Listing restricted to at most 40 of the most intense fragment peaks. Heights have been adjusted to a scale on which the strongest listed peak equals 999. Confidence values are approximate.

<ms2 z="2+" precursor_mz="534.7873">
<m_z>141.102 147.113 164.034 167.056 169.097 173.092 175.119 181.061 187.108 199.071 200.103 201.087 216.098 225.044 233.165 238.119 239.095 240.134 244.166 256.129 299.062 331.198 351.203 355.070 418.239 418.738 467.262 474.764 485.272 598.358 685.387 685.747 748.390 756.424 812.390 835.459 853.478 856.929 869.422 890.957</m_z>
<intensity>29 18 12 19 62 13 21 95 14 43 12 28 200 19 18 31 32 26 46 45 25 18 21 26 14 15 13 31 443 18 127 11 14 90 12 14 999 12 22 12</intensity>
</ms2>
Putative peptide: SQPASIPGSPK
Match confidence: 99%
Also possible: -
Modifications: none | Formula: C46H77N13O16 | Cleavages seen: 8 of 10 | Organism: Mus musculus | Neutral mass: 1067.560 Da | Order taken from the database: S1-Q2, P7-G8
Fragment assignments:
147.113 y1
244.166 y2
331.198 y3
485.272 y5
598.358 y6
685.387 y7
756.424 y8
853.478 y9
216.098 b2
467.262 y5-H2O
418.239 y9-H2O 2+
199.071 b2-NH3
141.102 internal PA-CO
169.097 internal PA
238.119 internal PAS-H2O
256.129 internal PAS
418.738 y9-H2O 2+ M+1

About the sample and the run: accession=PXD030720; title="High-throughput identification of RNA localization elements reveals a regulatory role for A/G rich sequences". The biological source of the sample is Mus musculus. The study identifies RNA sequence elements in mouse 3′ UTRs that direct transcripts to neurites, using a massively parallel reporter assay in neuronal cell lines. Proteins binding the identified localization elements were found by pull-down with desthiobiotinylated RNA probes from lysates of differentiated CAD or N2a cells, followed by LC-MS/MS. Experimental condition: material: RNA pull-down eluate from differentiated neuronal cell lysate; extract: desthiobiotinylated RNA affinity purification. The digestion used trypsin. Instrument | Q Exactive HF. Multiply charged fragments may be listed at their singly charged m/z, since the data were charge-deconvoluted.